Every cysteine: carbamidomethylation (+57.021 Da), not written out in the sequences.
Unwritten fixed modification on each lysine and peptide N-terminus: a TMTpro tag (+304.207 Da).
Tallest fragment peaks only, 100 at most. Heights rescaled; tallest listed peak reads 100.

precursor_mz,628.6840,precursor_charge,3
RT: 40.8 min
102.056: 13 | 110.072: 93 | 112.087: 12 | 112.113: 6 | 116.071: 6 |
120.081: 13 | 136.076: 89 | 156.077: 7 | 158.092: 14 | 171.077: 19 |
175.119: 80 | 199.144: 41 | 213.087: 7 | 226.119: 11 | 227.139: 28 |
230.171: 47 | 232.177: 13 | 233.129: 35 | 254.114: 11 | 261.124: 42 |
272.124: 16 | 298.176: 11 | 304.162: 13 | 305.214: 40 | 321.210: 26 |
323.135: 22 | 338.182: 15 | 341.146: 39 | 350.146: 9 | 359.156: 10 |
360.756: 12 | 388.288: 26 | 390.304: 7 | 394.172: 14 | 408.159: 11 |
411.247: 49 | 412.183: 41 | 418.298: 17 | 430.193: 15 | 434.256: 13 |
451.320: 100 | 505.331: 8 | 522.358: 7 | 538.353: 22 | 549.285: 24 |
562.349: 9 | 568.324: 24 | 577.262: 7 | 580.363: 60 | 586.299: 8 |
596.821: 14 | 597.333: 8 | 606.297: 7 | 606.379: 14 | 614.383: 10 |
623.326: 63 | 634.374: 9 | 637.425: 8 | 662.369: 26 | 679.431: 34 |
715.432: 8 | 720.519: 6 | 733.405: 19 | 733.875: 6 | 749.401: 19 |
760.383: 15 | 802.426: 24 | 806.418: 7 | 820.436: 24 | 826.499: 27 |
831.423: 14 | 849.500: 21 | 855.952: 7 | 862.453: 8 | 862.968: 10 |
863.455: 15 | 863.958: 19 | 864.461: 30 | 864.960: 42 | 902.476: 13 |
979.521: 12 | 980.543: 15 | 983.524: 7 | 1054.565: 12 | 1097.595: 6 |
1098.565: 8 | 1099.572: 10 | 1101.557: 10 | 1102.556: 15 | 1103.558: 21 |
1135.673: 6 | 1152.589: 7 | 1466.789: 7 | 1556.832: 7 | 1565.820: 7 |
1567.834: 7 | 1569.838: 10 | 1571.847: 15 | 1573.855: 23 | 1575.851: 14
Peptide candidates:
1) LSEDGENDKLR - 90%
Modifications: only the fixed ones
Molecular formula: C67[13C]14H136N18[15N]4O28
Monoisotopic mass: 1883.0246 Da
Precursor mass error: +3.0 ppm
Matched intensity: 14%
Bonds covered: 7 of 10
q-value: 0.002
Observed mass: 1883.030 Da
Explained peaks:
ion	m/z
imm E	102.056
imm R-NH3	112.087
y1-NH3	158.092
y1	175.119
whole tag	305.214
y3 2+	360.756
a1	390.304
b1	418.298
b2	505.331
y7 2+	568.324
a3	606.379
b3	634.374
y10 2+	733.875
b4	749.401
b5	806.418
Looks chimeric with: EDLASYAAHPDHVR, 3+, precursor 628.99. Ions: y3 411.247, b2 549.285, y5 623.326, b3 662.369, b4 733.405, y6 760.383, b5 820.436, y7 831.423

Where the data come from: The sample under study is from Arabidopsis thaliana. Experimental condition: material: seedlings; medium: MS solid medium. Enzymatic digestion was performed using trypsin. MS/MS on Q Exactive HF, fragmentation by HCD.